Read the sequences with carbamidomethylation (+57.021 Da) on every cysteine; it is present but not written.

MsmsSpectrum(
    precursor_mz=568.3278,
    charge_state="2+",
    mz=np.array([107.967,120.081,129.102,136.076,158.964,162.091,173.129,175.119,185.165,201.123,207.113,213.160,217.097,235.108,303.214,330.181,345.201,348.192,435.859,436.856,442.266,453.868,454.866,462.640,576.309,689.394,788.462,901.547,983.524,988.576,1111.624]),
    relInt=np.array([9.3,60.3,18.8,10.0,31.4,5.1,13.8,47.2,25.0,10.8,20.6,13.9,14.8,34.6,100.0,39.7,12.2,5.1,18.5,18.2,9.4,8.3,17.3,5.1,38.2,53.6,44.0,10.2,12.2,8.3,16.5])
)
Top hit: FSIVLASDKR - confident
Monoisotopic mass: 1134.6397 Da | Mass error: +1.2 ppm | Intensity explained: 75% | Backbone bonds with an ion: 7 of 9 | Cleavage: one end was not made by the enzyme
Interpreted peaks:
  175.119 y(1)
  303.214 y(2)
  576.309 y(5)
  689.394 y(6)
  345.201 y(6)(2+)
  788.462 y(7)
  901.547 y(8)
  988.576 y(9)
  235.108 b(2)
  348.192 b(3)
  217.097 b(2)-H2O
  330.181 b(3)-H2O
  207.113 a(2)
  173.129 internal SI-CO
  185.165 internal IV-CO
  201.123 internal SI
  213.160 internal IV
  120.081 immonium F

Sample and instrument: This one is from Rattus norvegicus. Sample details: method: nanoLC-MS/MS, data-dependent acquisition, label-free. The digest was prepared with trypsin.